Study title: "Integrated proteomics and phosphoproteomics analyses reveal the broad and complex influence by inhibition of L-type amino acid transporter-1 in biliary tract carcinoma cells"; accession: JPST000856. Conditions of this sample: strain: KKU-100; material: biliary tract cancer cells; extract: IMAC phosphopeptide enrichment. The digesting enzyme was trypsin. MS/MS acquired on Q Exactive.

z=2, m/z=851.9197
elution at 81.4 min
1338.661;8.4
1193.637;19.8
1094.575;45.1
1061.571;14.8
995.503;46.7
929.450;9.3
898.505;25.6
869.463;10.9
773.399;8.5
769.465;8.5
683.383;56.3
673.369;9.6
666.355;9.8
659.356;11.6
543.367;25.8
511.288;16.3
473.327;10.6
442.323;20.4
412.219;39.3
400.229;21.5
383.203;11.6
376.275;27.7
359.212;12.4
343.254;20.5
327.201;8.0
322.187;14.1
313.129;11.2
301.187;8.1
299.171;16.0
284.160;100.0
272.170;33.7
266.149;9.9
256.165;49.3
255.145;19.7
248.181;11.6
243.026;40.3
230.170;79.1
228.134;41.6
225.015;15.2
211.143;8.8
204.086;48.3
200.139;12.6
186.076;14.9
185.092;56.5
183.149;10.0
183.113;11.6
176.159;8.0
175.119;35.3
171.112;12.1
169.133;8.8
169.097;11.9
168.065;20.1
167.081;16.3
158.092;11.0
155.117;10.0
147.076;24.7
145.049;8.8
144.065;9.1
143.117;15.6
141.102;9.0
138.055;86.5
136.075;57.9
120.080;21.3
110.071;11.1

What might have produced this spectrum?
[+42.0106]-AAVQVVGS[+79.9663]WPSVQPR 0.99

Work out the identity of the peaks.
143.117 → int. AV-CO
158.092 → y1-NH3
167.081 → b2-H2O
171.112 → int. AV
175.119 → y1
185.092 → b2
200.139 → int. VQ-CO
228.134 → int. VQ
255.145 → y2-NH3
256.165 → a3
266.149 → b3-H2O
272.170 → y2
284.160 → b3
299.171 → int. AVQ
327.201 → int. VQV
383.203 → y3-NH3
400.229 → y3
412.219 → b4
511.288 → b5
666.355 → y6-NH3
683.383 → y6
869.463 → y7
995.503 → y9-H3PO4
1094.575 → y10-H3PO4
1193.637 → y11-H3PO4